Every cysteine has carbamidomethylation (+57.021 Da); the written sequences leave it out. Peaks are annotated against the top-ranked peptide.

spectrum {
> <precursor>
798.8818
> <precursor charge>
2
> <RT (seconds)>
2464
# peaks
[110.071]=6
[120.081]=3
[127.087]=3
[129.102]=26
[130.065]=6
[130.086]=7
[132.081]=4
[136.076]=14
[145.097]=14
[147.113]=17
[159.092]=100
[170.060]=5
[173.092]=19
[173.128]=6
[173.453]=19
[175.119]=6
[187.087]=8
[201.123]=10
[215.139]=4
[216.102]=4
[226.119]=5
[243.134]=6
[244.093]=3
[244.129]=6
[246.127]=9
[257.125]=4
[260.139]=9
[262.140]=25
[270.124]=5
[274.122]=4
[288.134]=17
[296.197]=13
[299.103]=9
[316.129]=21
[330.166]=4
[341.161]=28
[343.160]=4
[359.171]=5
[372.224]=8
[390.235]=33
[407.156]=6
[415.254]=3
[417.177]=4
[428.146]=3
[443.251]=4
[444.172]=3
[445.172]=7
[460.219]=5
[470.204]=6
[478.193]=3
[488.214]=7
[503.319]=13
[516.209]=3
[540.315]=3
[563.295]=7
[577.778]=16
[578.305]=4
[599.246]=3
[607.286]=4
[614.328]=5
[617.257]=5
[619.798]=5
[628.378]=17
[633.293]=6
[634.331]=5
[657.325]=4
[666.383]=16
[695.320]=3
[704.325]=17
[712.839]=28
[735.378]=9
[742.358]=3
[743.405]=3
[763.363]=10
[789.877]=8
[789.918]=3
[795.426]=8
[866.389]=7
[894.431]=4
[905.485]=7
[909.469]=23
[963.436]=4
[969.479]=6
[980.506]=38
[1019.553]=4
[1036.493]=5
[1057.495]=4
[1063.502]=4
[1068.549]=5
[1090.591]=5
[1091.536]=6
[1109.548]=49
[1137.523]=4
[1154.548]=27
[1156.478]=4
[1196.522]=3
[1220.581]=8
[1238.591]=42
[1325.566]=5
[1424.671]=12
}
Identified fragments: 147.11 is y1 +K; 262.14 is y2 +D; 390.24 is y3 +K; 503.32 is y4 +I; 666.38 is y5 +Y; 795.43 is y6 +E; 909.47 is y7 +N; 980.51 is y8 +A; 1109.55 is y9 +E; 1238.59 is y10 +E; 619.80 is y10++; 1424.67 is y11 +W; 712.84 is y11++; 763.36 is y12++ +T; 173.09 is b2 +AT; 359.17 is b3 +W; 488.21 is b4 +E; 617.26 is b5 +E; 129.10 is y1-H2O; 130.09 is y1-NH3; 244.13 is y2-H2O; 372.22 is y3-H2O; 1091.54 is y9-H2O; 1220.58 is y10-H2O; 704.33 is y11-NH3++; 341.16 is b3-H2O; 470.20 is b4-H2O; 599.25 is b5-H2O; 145.10 is a2; 460.22 is a4; 789.88 is p-H2O++; 244.09 is NE internal; 260.14 is TW-CO internal; 270.12 is TW-H2O internal; 288.13 is TW internal; 316.13 is WE internal; 407.16 is NEY internal; 417.18 is TWE internal; 444.17 is EEAN internal; 445.17 is WEE internal; 478.19 is ANEY internal; 516.21 is WEEA internal; 136.08 is Y immonium; 159.09 is W immonium
Interpretation: ATWEEANEYIKDK
Reliability: 99%
Elemental formula: C71H105N17O25
Calculated mass: 1595.7468 Da
Error: +1.4 ppm
Explained intensity: 67%
Backbone bonds with an ion: 12 of 12
Species: Sulfurospirillum multivorans

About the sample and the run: Organisms in this study: Sulfurospirillum multivorans and Sulfurospirillum cavolei NBRC 109482. Conditions of this sample: material: cells; extract: crude extract, short SDS gel cleanup. The peptides result from digestion with trypsin. Spectra were recorded on Orbitrap Fusion using HCD fragmentation.